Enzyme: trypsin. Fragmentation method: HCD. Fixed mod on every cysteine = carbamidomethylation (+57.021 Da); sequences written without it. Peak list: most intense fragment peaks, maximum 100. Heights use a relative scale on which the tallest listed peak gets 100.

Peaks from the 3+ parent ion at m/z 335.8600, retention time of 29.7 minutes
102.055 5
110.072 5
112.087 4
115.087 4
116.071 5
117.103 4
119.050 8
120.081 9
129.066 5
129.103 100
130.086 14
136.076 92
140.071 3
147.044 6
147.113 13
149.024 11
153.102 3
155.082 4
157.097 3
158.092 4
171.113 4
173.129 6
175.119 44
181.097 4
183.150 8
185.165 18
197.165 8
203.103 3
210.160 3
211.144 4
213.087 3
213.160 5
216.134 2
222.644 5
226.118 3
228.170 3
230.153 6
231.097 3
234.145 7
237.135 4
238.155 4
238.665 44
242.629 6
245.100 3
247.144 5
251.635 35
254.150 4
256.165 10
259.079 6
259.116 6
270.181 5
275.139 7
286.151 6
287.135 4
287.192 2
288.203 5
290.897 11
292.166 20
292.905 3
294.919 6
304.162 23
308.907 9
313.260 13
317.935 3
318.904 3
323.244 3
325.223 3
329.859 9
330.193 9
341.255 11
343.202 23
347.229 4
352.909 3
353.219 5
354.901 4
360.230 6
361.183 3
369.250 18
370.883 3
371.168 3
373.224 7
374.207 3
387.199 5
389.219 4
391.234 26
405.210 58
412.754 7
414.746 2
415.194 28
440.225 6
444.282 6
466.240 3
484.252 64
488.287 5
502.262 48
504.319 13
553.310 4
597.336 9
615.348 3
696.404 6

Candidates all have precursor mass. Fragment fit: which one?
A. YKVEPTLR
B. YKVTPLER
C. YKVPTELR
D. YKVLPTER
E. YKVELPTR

YKVLPTER (D). Per candidate, the matched b and y ions number 5 for A, 5 for B, 6 for C, 9 for D and 5 for E.

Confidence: fairly high
Ion assignments:
imm Y 136.076
y4-H2O 484.252
y3 405.210
y4 502.262
y1 175.119
y4²⁺ 251.635
b3 391.234
b6-NH3²⁺ 343.202
y2 304.162
b2 292.166
internal VL-CO 185.165
b4 504.319
internal KVL 341.255
parent-H2O³⁺ M+1 330.193
y5-H2O 597.336
parent-H2O³⁺ 329.859
internal LP-CO 183.150
y7-H2O²⁺ 412.754
b3-H2O 373.224
b2-NH3 275.139
y4-H2O²⁺ 242.629
y2-H2O 286.151
y6-H2O 696.404
y3-H2O 387.199
imm E 102.055
internal VL 213.160
imm R-NH3 112.087
internal LP 211.144
y2-NH3 287.135
y1-NH3 158.092
internal TE-H2O 213.087
internal KV 228.170
b3-NH3 374.207
internal TE 231.097
y5 615.348
internal TE-CO 203.103